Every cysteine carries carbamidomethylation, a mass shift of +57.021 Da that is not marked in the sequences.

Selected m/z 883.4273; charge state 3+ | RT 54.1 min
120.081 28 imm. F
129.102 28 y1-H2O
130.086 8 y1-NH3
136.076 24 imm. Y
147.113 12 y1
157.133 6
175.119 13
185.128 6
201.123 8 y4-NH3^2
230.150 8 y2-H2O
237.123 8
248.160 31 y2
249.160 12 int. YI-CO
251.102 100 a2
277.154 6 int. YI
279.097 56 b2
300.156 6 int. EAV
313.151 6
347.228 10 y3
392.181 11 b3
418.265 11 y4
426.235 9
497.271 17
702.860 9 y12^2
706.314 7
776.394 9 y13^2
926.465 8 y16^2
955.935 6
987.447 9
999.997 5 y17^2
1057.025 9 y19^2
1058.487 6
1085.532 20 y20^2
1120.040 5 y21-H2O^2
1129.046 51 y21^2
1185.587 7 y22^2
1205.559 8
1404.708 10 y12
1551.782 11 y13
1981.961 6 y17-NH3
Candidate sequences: {"DYISGGGFSNVFPRPSYQEEAVTK": "99%"}
Error: +1.7 ppm
Cleavages seen: 12 of 23
Protein: Tripeptidyl-peptidase 1 (TPP1, O14773)
Residues: 405-428
Order not fixed by the main ion series: D1-Y2, S9-V11, P13-E20

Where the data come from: This one is from Homo sapiens. Experimental condition: clinical group: histologically normal; time: adult; material: natural killer cells; extract: basic reversed-phase peptide fractionation; method: basic reversed-phase fractionation, LTQ Orbitrap Elite; fraction: 15. Ions fragmented via HCD.